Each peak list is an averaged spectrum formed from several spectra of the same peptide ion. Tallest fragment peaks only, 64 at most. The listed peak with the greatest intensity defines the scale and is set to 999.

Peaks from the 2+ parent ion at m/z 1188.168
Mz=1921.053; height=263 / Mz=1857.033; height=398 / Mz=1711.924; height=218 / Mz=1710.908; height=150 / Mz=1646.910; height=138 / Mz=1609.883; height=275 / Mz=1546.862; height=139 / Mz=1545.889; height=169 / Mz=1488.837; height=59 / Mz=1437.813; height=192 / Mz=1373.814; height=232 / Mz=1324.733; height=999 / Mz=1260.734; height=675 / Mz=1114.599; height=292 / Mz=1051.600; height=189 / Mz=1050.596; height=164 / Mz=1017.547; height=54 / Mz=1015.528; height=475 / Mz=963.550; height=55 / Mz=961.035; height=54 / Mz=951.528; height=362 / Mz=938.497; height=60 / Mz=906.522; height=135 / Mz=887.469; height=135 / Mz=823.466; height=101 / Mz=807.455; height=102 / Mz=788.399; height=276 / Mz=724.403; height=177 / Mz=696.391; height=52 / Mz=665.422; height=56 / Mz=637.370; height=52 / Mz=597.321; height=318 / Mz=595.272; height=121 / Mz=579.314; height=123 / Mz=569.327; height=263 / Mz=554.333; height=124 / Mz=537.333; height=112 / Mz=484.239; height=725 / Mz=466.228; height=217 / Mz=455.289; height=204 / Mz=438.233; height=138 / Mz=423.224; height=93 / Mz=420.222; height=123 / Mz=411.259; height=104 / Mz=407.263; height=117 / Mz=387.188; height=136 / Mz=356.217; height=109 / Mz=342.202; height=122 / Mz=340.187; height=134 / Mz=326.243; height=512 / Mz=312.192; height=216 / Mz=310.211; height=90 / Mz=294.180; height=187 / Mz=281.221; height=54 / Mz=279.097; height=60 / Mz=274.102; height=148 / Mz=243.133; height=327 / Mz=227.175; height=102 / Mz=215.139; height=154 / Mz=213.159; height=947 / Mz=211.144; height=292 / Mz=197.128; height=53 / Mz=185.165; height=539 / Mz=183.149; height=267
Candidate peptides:
* VILEPLTGDLPIVGAVSM[Oxidation]FFIK | 0.99
Molecular formula: C113H183N23O30S
Calculated mass: 2374.3222 Da
Intensity explained: 82%
Peaks accounted for:
- 407.263: y(3)
- 554.333: y(4)
- 788.399: y(6)
- 887.469: y(7)
- 1015.528: y(9)
- 1114.599: y(10)
- 1324.733: y(12)
- 1437.813: y(13)
- 1710.908: y(16)
- 1921.053: y(18)
- 961.035: y(18)(2+)
- 213.159: b(2)
- 326.243: b(3)
- 455.289: b(4)
- 665.422: b(6)
- 1051.600: b(10)
- 637.370: y(5)-64
- 724.403: y(6)-64
- 823.466: y(7)-64
- 951.528: y(9)-64
- 1050.596: y(10)-64
- 1260.734: y(12)-64
- 1373.814: y(13)-64
- 1488.837: y(14)-64
- 1646.910: y(16)-64
- 1857.033: y(18)-64
- 185.165: a(2)
- 183.149: internal PL-28
- 197.128: internal LT-18
- 211.144: internal PL
- 215.139: internal LT
- 227.175: internal IL
- 243.133: internal LE
- 274.102: internal TGD
- 294.180: internal PLT-18
- 310.211: internal PIV
- 312.192: internal PLT
- 340.187: internal LEP
- 356.217: internal ILE
- 387.188: internal LTGD
- 484.239: internal PLTGD
- 537.333: internal PIVGAV
- 597.321: internal PLTGDL
- 1711.924: y(16) 13C

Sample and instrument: Taxon: Mus musculus. Tandem mass spectra were obtained by HCD.